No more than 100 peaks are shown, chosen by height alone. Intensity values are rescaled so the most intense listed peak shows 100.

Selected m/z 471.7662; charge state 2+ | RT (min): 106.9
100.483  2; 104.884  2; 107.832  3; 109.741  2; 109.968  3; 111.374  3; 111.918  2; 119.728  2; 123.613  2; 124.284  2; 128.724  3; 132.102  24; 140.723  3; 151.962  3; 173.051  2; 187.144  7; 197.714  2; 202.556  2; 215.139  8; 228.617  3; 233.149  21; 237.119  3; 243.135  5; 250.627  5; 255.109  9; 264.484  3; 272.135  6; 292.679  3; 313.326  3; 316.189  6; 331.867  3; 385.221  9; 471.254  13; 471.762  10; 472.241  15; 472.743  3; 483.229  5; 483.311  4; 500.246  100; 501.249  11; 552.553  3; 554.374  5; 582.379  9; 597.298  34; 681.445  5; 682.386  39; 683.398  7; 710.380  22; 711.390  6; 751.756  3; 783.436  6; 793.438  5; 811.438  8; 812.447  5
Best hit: DRIDPLTL
P(correct): 99%
Mods: none
Calculated monoisotopic mass: 941.5182 Da
Error: -0.4 ppm
Bonds covered: 6 of 7
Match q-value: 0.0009
Protein's organism: Homo sapiens
Measured neutral mass: 941.518 Da
Annotated peaks:
  132.102 y1
  233.149 y2
  272.135 b2
  385.221 b3
  500.246 b4
  250.627 b4^2
  597.298 b5
  710.380 b6
  811.438 b7
  215.139 y2-18
  255.109 b2-17
  682.386 a6
  783.436 a7
  501.249 b4 iso1
  812.447 b7 iso1

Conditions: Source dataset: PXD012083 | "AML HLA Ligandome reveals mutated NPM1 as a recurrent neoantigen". Species of origin: Homo sapiens. Protease: none. Precursor fragmentation: HCD.